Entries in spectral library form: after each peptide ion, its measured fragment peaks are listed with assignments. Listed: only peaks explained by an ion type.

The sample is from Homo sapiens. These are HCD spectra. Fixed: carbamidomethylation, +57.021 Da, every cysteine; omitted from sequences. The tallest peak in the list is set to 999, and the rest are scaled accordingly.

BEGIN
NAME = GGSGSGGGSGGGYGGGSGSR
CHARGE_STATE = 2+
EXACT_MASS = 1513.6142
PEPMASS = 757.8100
145.060   84 <internal-GS>
175.120   61 <y1>
328.124   155 <b5-H2O>
385.147   331 <b6-H2O>
442.170   116 <b7-H2O>
520.248   202 <y6>
528.231   116 <y13++>
577.265   761 <y7>
586.211   163 <b9-H2O>
657.275   132 <y17++>
700.792   122 <y18++>
748.808   466 <precursor-H2O++>
854.378   581 <y10>
911.394   999 <y11>
998.423   525 <y12>
1055.444   519 <y13>
1112.465   715 <y14>
1169.484   691 <y15>
END
Match probability: 0.90

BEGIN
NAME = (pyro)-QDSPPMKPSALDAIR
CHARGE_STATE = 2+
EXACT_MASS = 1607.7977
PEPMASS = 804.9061
157.097   36 <internal-SP-CO>
175.119   95 <y1>
185.092   31 <internal-SP>
229.100   11 <internal-PM>
288.203   26 <y2>
326.150   33 <internal-PPM>
357.195   60 <internal-PMK>
359.239   208 <y3>
383.155   59 <a4>
393.141   42 <b4-H2O>
411.150   257 <b4>
413.185   18 <internal-SPPM>
454.247   240 <internal-PPMK>
474.266   17 <y4>
480.207   108 <a5>
485.786   45 <y9++>
490.194   25 <b5-H2O>
508.203   223 <b5>
541.280   30 <internal-PMKPS>
587.347   17 <y5>
599.836   41 <y11++>
639.247   33 <b6>
648.359   315 <y12++>
691.876   335 <y13++>
745.419   38 <y7>
795.899   80 <precursor-H2O++>
824.465   20 <y8-H2O>
842.471   999 <y8>
970.565   158 <y9>
1101.609   65 <y10>
1198.659   178 <y11>
1250.572   58 <b12>
END
Match probability: 0.99